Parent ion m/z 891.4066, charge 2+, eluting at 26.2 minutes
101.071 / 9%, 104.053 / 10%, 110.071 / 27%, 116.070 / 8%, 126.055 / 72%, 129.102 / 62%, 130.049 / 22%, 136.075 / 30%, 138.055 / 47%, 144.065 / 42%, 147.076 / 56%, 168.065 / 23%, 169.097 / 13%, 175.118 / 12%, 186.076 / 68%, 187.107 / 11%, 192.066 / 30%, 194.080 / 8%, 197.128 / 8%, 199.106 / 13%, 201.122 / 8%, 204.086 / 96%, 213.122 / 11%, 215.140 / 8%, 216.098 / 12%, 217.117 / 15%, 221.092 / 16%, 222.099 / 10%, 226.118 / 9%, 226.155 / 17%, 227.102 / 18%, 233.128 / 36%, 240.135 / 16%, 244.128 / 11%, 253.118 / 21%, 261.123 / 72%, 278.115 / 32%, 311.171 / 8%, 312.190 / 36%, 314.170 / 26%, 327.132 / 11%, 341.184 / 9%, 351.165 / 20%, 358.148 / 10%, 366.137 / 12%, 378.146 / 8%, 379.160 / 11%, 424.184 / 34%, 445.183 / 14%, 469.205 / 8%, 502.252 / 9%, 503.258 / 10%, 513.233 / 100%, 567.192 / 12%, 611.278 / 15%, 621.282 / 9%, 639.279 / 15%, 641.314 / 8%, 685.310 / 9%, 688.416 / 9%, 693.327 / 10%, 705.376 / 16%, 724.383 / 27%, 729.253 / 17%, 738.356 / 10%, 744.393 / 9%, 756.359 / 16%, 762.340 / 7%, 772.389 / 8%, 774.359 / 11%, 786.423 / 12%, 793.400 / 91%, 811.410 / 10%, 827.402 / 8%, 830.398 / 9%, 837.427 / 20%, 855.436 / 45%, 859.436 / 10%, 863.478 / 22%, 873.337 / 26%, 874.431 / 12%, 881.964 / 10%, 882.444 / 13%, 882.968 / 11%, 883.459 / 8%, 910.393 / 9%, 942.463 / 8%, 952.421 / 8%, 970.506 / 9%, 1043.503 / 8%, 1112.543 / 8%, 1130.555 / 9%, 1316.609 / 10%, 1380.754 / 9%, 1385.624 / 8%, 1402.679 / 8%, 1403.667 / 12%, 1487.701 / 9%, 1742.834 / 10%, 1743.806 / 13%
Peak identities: 147.08 (y1 +Q), 278.12 (y2 +M), 379.16 (y3 +T), 221.09 (b2 +YG), 358.15 (b3 +H), 445.18 (b4 +S), 756.36 (b7 +PTL), 855.44 (b8 +V), 942.46 (b9 +S), 1043.50 (b10 +T), 1130.56 (b11 +S), 1316.61 (b13 +GE), 1403.67 (b14 +S), 130.05 (y1-NH3), 738.36 (b7-H2O), 837.43 (b8-H2O), 1112.54 (b11-H2O), 1385.62 (b14-H2O), 693.33 (b14-H2O^2+), 312.19 (int. PTL), 101.07 (imm(Q)), 104.05 (imm(M)), 110.07 (imm(H)), 136.08 (imm(Y))
Rank 1: YGHSPTLVSTSGESTMQ - very strong
Precursor mass error: +2.7 ppm
Cleavages seen: 12 of 16
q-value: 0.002
Protein match: Muscle LIM protein Mlp84B-like (LOC103523001, A0A3Q0JJV1)
Location: 200-216
Organism: Diaphorina citri
Measured neutral mass: 1780.799 Da
Order taken from the database: Y1-G2, P5-L7, G12-E13

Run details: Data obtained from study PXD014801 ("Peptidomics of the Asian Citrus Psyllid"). The sample originates from Diaphorina citri. Digestion: none; peptides measured without protease treatment. Acquisition was done on Orbitrap Fusion Lumos.